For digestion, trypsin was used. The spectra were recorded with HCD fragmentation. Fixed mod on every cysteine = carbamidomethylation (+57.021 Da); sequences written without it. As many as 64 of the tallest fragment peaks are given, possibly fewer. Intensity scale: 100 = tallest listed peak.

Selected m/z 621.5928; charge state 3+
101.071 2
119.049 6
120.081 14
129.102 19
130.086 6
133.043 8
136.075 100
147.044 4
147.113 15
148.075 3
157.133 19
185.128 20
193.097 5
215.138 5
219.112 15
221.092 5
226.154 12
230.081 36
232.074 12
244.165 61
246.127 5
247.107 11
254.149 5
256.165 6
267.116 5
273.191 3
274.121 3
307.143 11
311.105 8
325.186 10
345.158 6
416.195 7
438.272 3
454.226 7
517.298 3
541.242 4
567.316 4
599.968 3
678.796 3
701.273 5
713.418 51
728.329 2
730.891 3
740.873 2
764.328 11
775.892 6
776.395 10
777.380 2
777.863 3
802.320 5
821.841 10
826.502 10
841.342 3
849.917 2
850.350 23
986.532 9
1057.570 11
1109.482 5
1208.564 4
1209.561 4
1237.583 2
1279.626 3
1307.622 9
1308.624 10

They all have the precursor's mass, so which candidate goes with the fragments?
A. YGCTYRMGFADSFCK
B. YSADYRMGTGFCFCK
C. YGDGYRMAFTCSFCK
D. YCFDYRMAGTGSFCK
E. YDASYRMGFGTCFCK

Final answer: C, YGDGYRMAFTCSFCK. In terms of matched b and y ions, the counts are 6 for A, 3 for B, 9 for C, 4 for D and 3 for E.

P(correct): 0.99
Fragment matches:
147.113 y1
307.143 y2
541.242 y4
701.273 y5
802.320 y6
764.328 y12²⁺
821.841 y13²⁺
850.350 y14²⁺
221.092 b2
129.102 y1-H2O
130.086 y1-NH3
841.342 y14-H2O²⁺
193.097 a2
120.081 imm F
133.043 imm C(cam)
136.075 imm Y